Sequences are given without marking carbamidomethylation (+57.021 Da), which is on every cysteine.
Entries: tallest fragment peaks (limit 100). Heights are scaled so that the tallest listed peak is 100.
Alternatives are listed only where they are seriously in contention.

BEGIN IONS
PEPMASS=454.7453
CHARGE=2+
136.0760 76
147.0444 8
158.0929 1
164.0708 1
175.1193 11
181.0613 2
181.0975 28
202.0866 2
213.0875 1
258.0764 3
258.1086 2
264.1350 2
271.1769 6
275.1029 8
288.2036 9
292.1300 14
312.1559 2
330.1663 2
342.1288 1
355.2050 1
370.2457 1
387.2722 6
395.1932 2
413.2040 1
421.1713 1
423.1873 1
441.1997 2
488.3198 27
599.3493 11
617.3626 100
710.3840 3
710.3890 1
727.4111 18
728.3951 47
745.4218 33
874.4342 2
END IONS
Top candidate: YQETVLR - 99%
Modified residues: none
Molecular formula: C40H65N11O13
Monoisotopic mass: 907.4763 Da
Cleavages seen: 6 of 6
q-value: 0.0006
Precursor neutral mass: 907.476 Da
Order taken from the database: none
Peak labels: [(136.08, "immonium Y"), (158.09, "y1-NH3"), (175.12, "y1"), (258.11, "internal QE"), (264.14, "a2"), (271.18, "y2-NH3"), (275.10, "b2-NH3"), (288.20, "y2"), (292.13, "b2"), (312.16, "internal ETV-H2O"), (330.17, "internal ETV"), (370.25, "y3-NH3"), (387.27, "y3"), (421.17, "b3"), (488.32, "y4"), (599.35, "y5-H2O"), (617.36, "y5"), (727.41, "y6-H2O"), (728.40, "y6-NH3"), (745.42, "y6")]

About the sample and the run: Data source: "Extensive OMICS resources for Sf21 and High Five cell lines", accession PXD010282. The study's record names Spodoptera frugiperda and Trichoplusia ni. Conditions of this sample: strain: High Five; material: cells; extract: tryptic peptides, high pH reversed-phase prefractionated; method: MaxQuant Andromeda peak list, HCD FTMS. The digesting enzyme was trypsin. Fragment m/z values are singly charged equivalents where a charge could be assigned, and as recorded otherwise.